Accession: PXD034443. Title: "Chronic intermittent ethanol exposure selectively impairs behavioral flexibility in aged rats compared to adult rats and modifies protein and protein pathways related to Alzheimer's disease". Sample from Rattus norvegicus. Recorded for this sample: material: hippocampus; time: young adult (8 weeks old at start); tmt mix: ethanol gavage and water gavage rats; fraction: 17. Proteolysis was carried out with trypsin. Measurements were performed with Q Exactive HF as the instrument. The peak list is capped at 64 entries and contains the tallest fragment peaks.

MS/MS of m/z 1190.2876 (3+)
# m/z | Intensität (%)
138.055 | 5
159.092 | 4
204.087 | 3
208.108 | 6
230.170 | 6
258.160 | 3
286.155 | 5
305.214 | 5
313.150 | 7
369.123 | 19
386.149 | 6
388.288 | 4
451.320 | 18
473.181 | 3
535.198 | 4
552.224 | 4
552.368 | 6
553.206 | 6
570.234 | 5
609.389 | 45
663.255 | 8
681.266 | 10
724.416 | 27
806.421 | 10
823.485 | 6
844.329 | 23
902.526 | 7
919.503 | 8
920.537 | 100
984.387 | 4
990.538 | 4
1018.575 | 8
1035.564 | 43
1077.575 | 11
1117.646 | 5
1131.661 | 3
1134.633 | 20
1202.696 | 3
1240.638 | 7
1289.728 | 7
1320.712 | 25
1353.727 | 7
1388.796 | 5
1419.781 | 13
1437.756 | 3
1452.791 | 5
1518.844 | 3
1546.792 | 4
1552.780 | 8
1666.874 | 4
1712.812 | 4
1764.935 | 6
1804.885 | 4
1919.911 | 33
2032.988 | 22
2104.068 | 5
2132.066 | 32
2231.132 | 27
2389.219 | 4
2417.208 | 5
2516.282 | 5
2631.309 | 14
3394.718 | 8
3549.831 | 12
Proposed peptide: QPC[Carbamidomethyl]PSQYSAIK[TMTpro]EEDLVVWVDPVDGTK[TMTpro]
Chance of being right: 0.99
Elemental formula: C147[13C]14H252N34[15N]4O50S
Calculated monoisotopic mass: 3567.8416 Da
Bond coverage: 13 of 25
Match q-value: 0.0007
Organism: Rattus norvegicus
Observed mass: 3567.841 Da
Order not fixed by the main ion series: Q1-C3, P4-S5, Q6-L15
Fragment annotation: {"immonium W": 159.092, "b2-H2O": 208.108, "int VW-CO": 258.160, "int VW": 286.155, "tag ion": 305.214, "int PSQ": 313.150, "b3-NH3": 369.123, "b3": 386.149, "y1": 451.320, "int C[Carbamidomethyl]PSQ": 473.181, "b5-H2O": 552.224, "y2": 552.368, "b5-NH3": 553.206, "b5": 570.234, "y3": 609.389, "b6-NH3": 681.266, "y4": 724.416, "int K[TMTpro]EED": 806.421, "y5": 823.485, "b7-NH3": 844.329, "y6-H2O": 902.526, "y6": 920.537, "y7": 1035.564, "y8": 1134.633, "y9": 1320.712, "y10": 1419.781, "y11": 1518.844, "b11-H2O": 1546.792, "b13-H2O": 1804.885, "b14-H2O": 1919.911, "b15-H2O": 2032.988, "b16-H2O": 2132.066, "b17-H2O": 2231.132, "b18-H2O": 2417.208, "b19-H2O": 2516.282, "b20-H2O": 2631.309}